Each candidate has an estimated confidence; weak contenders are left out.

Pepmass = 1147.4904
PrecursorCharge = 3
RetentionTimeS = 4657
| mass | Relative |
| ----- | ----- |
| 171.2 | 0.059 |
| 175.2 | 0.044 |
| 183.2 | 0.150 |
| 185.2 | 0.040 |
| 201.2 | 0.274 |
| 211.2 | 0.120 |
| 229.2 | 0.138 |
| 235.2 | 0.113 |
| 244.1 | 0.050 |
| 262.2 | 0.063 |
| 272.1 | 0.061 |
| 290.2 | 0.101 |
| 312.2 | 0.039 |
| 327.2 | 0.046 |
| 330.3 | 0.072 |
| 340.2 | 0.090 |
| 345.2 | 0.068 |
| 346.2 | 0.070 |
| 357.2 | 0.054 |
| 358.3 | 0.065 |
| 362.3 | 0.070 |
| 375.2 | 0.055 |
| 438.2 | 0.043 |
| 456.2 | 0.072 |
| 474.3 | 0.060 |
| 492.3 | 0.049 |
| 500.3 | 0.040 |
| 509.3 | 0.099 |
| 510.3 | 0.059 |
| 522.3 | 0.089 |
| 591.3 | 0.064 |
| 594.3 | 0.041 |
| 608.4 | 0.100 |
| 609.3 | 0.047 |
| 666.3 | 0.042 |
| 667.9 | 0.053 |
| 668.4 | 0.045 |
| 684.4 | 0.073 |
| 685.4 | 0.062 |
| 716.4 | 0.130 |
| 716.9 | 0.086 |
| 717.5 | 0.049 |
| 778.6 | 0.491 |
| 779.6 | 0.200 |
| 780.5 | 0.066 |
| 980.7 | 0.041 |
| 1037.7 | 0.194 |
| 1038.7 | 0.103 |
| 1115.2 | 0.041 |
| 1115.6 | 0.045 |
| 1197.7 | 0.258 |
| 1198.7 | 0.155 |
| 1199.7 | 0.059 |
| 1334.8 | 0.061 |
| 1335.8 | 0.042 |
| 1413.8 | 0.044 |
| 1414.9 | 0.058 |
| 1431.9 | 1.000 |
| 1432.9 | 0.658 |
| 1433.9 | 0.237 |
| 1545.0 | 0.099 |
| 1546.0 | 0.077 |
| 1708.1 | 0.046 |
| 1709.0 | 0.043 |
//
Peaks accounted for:
- y1, 175.2
- a2, 201.2
- b2-H2O, 211.2
- b2, 229.2
- a3, 330.3
- b3-H2O, 340.2
- y3, 346.2
- b3, 358.3
- y4-NH3, 492.3
- b4-H2O, 500.3
- y4, 509.3
- y5, 608.4
- y5+i, 609.3
- y12²⁺, 667.9
- y13²⁺, 716.4
- y7, 778.6
- y7+i, 779.6
- y9, 980.7
- y10, 1037.7
- y10+i, 1038.7
- y19²⁺, 1115.2
- y11, 1197.7
- y11+i, 1198.7
- y12, 1334.8
- y12+i, 1335.8
- y13-H2O, 1413.8
- y13, 1431.9
- y13+i, 1432.9
- y14, 1545.0
- y14+i, 1546.0
- y15, 1708.1
- y15+i, 1709.0
Rank 1: EVEC(cam)TTYSEIC(cam)TMEYIPHC(cam)GSDGIVYGNR
Confidence: high
Molecular formula: C144H218N38O52S4
Calculated mass: 3439.4465 Da
Precursor mass error: +0.8 ppm
Measured neutral mass: 3439.449 Da

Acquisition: Peptides were produced with trypsin as the protease. Fragmentation: HCD. Low-resolution MS/MS; allow 0.5 m/z on fragment masses.